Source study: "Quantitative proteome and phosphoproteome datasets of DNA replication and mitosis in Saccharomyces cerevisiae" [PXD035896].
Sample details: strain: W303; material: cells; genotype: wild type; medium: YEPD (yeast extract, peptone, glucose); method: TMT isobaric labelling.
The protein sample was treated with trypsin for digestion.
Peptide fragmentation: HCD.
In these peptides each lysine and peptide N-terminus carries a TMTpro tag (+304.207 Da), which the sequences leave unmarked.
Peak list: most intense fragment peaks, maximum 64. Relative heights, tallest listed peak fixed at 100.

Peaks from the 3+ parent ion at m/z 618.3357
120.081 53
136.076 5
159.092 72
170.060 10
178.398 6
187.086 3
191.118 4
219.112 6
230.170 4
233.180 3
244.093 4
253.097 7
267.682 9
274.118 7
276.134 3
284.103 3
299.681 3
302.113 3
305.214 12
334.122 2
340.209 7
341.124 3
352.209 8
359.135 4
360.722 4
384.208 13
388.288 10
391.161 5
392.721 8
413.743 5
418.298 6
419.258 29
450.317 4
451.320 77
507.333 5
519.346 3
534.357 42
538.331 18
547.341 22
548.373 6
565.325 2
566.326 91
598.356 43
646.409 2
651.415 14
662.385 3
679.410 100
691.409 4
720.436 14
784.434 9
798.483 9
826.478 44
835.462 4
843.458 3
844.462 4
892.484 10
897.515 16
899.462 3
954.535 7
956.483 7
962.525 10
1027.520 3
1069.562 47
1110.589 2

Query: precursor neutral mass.
Mass (neutral) 1851.985 Da, computed as (m/z − 1.00728) × 3.

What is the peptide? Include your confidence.
NFLFAGDWM[Oxidation]K
Certainty: 99%

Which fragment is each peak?
120.08 = immonium F | 159.09 = immonium W | 191.12 = internal FA-CO | 219.11 = internal FA | 244.09 = internal AGD | 267.68 = y2-CH4SO++ | 274.12 = internal DW-CO | 276.13 = internal FAG | 299.68 = y2++ | 302.11 = internal DW | 305.21 = whole tag | 334.12 = internal WM[Oxidation] | 359.14 = internal GDW | 360.72 = y3-CH4SO++ | 384.21 = y3-NH3++ | 391.16 = internal FAGD | 392.72 = y3++ | 419.26 = b1 | 451.32 = y1 | 534.36 = y2-CH4SO | 538.33 = a2 | 566.33 = b2 | 598.36 = y2 | 651.42 = a3 | 662.39 = b3-NH3 | 679.41 = b3 | 720.44 = y3-CH4SO | 784.43 = y3 | 798.48 = a4 | 826.48 = b4 | 835.46 = y4-CH4SO | 892.48 = y5-CH4SO | 897.52 = b5 | 899.46 = y4 | 954.54 = b6 | 956.48 = y5 | 1027.52 = y6 | 1069.56 = b7 | 1110.59 = y7-CH4SO